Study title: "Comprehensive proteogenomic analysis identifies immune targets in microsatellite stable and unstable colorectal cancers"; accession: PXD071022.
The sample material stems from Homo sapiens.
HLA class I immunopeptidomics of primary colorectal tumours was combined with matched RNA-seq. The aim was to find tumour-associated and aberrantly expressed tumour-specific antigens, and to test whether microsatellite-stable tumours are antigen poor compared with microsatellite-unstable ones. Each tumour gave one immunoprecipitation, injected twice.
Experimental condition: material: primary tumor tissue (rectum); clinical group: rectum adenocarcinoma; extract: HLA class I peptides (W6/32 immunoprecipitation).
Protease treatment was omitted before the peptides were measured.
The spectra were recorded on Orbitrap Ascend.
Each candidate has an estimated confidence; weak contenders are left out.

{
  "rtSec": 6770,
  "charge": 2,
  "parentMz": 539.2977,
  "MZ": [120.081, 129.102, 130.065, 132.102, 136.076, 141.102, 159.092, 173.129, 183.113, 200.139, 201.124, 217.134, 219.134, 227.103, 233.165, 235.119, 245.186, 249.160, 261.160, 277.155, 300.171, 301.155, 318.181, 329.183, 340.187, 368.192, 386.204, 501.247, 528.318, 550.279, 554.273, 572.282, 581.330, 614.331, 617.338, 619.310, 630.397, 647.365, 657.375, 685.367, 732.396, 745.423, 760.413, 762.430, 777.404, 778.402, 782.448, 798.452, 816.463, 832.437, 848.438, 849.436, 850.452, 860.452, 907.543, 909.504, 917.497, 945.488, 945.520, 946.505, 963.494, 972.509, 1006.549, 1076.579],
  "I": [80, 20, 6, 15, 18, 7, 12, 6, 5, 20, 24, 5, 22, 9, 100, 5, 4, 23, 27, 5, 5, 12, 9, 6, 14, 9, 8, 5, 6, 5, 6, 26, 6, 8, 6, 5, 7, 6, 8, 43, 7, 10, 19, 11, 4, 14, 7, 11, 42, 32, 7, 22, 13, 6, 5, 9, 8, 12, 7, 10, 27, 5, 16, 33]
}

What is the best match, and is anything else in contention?
* APFPHPLWL, 99%

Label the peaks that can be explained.
132.102 = y1, 318.181 = y2, 528.318 = y4, 762.430 = y6, 909.504 = y7, 1006.549 = y8, 550.279 = b5, 760.413 = b7, 300.171 = y2-H2O, 141.102 = a2, 120.081 = immonium F, 159.092 = immonium W